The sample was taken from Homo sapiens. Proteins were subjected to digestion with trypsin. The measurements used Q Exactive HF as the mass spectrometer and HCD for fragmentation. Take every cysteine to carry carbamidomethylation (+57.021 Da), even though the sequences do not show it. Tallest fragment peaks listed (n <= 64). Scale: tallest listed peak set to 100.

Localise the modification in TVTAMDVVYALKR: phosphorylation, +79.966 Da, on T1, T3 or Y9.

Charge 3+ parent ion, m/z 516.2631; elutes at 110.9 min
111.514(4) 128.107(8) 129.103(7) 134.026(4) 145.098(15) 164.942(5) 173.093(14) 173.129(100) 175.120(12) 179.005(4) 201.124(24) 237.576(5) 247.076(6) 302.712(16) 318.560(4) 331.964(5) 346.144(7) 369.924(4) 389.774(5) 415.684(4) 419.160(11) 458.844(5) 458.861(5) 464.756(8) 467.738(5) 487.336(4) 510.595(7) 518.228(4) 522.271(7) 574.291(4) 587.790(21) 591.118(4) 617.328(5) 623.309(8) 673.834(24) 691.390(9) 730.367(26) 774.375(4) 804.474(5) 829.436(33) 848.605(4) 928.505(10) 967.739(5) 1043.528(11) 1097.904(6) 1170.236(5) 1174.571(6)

There is a fit between y9(2+) at 587.790, y5 at 730.367 and y6 at 829.436 and Y9, and none between y9(2+) at 587.790, y5 at 730.367 and y6 at 829.436 and T3. Take b2 at 201.124, y5 at 730.367 and y6 at 829.436: this evidence fits Y9 and not T1. The site of modification is Y9; the peptide is TVTAMDVVY[Phospho]ALKR.

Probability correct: 99%
Fragment matches: 175.120 = y1; 487.336 = y4; 730.367 = y5; 829.436 = y6; 928.505 = y7; 464.756 = y7(2+); 1043.528 = y8; 522.271 = y8(2+); 1174.571 = y9; 587.790 = y9(2+); 623.309 = y10(2+); 673.834 = y11(2+); 201.124 = b2; 173.129 = a2; 145.098 = int. TA-CO; 173.093 = int. TA; 247.076 = int. MD; 346.144 = int. MDV; 419.160 = int. TAMD